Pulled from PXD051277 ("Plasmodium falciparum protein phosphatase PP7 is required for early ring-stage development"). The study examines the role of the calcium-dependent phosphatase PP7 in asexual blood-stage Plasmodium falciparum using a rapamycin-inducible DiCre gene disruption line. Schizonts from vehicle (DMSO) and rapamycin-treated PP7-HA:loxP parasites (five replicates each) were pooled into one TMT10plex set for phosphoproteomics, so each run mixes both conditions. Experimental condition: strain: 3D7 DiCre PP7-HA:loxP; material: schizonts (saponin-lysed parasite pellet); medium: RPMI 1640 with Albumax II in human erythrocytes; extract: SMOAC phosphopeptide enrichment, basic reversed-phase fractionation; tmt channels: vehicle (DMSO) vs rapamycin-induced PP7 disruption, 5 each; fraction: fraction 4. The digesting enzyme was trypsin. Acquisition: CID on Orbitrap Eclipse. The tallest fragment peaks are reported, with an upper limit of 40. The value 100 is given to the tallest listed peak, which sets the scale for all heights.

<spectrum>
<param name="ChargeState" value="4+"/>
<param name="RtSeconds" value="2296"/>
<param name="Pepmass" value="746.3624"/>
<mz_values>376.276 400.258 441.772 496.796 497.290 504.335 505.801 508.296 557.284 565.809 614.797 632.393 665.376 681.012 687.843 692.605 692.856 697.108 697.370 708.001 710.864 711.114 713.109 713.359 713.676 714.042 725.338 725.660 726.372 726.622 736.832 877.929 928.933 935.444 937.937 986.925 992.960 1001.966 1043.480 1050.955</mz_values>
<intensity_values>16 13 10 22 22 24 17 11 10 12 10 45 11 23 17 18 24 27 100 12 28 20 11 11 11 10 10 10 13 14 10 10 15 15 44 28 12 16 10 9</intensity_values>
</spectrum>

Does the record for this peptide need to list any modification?
Yes - a TMT 6/10/11-plex tag on the N-terminus, a TMT 6/10/11-plex tag on K1, phosphorylation on T3 and a TMT 6/10/11-plex tag on K18.

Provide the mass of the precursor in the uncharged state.
2981.420 Da, which is the difference m/z − 1.00728 multiplied by 4.

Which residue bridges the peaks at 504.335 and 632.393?
Gap of 128.058 observed, consistent with residue mass 128.059 for glutamine (Q).

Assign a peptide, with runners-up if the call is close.
[TMT6plex]-K[TMT6plex]ET[Phospho]TDDEDEQQDQHLQQK[TMT6plex]
Probability: 95%

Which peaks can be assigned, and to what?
[(376.28, "y(1)"), (400.26, "b(3)-H3PO4²⁺"), (441.77, "y(5)²⁺"), (497.29, "y(6)-NH3²⁺"), (504.34, "y(2)"), (505.80, "y(6)²⁺"), (508.30, "b(5)-H3PO4²⁺"), (557.28, "b(5)²⁺"), (565.81, "b(6)-H3PO4²⁺"), (614.80, "b(6)²⁺"), (632.39, "y(3)"), (687.84, "b(8)-H3PO4²⁺"), (736.83, "b(8)²⁺"), (877.93, "y(12)²⁺"), (935.44, "y(13)²⁺"), (937.94, "b(12)-H3PO4²⁺"), (986.93, "b(12)²⁺"), (992.96, "y(14)²⁺"), (1001.97, "b(13)-H3PO4²⁺"), (1043.48, "y(15)²⁺"), (1050.96, "b(13)²⁺")]

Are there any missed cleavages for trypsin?
The sequence shows 1: after K1.

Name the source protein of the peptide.
Zinc finger protein, putative (PF3D7_1008100, Q8IJW2), residues 1583 to 1600.

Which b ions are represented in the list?
b5, b6, b8, b12 and b13.

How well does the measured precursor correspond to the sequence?
That is an error of -0.6 ppm, since the calculated m/z is 746.3629.